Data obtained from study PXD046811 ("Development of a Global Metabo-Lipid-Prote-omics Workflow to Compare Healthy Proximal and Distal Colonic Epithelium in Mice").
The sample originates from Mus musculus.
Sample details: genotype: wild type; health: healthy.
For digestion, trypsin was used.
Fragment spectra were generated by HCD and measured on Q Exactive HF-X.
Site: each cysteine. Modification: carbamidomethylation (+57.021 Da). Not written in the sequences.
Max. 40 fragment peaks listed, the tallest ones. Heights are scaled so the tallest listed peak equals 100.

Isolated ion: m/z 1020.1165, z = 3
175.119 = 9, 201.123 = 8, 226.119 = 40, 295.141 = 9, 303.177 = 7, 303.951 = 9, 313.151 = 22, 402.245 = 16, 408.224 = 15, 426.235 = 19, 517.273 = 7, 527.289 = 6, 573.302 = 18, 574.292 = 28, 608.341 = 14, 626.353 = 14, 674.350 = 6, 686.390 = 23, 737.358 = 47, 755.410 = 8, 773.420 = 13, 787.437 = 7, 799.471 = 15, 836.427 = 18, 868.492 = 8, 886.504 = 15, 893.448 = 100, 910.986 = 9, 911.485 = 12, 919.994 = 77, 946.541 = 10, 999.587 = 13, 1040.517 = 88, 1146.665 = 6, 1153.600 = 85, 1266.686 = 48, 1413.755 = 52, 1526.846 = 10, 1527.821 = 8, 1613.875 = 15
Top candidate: DLTTLLEDVSSMYEGCCEGDVVHCIR (prob. 0.50); else something unlisted (prob. 0.50)
Measured neutral mass: 3057.328 Da
Marked peaks: y1+ at 175.119, a2+ at 201.123
Likely co-fragmented peptide: VTPQSLFILFGVYGDVQR (2+, m/z 1020.05): y2+ at 303.177, y3+ at 402.245, b4+ at 426.235, y4+ at 517.273, y5+ at 574.292, b6+ at 626.353, y6+ at 737.358, b7+ at 773.420, y7+ at 836.427, b8+ at 886.504, y8+ at 893.448, b9+ at 999.587, y9+ at 1040.517, y10+ at 1153.600, y11+ at 1266.686, y12+ at 1413.755, y13+ at 1526.846, y14+ at 1613.875